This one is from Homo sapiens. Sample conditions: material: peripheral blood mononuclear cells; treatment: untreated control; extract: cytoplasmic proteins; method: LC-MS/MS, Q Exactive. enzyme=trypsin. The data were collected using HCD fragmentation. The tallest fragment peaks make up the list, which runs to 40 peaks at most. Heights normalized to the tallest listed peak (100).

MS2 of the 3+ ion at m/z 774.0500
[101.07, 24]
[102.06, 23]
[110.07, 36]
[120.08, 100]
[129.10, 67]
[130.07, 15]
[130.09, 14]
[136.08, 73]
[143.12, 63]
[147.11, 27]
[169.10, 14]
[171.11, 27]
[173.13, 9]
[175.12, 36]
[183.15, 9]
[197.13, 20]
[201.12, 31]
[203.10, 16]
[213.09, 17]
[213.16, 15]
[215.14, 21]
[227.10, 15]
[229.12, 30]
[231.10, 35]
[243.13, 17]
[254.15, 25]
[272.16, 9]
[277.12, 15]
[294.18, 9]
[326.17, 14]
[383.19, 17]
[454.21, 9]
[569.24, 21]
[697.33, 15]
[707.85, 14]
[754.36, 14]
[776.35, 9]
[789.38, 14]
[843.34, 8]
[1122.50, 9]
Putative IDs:
#1 GLTELVEFYQQNSLKDC(cam)FK at M+1 - fairly high, 90%
Modified residues: carbamidomethylation on C17; Elemental formula: C104H159N25O33S; Explained intensity: 80%; Taxon: Homo sapiens
Annotation: 120.08 imm. F | 136.08 imm. Y | 129.10 y1-H2O | 143.12 a2 | 231.10 internal TE | 201.12 internal SL | 229.12 internal VE | 147.11 y1 | 171.11 b2 | 254.15 b3-H2O | 101.07 imm. Q | 102.06 imm. E | 215.14 internal LT | 569.24 y4 | 197.13 internal LT-H2O | 243.13 internal EL | 383.19 b4-H2O | 213.09 internal TE-H2O | 203.10 internal TE-CO | 697.33 y5 | 277.12 internal EF | 213.16 internal LV | 130.09 y1-NH3 | 789.38 y12^2 | 173.13 internal SL-CO | 454.21 y3 | 294.18 y2 | 272.16 b3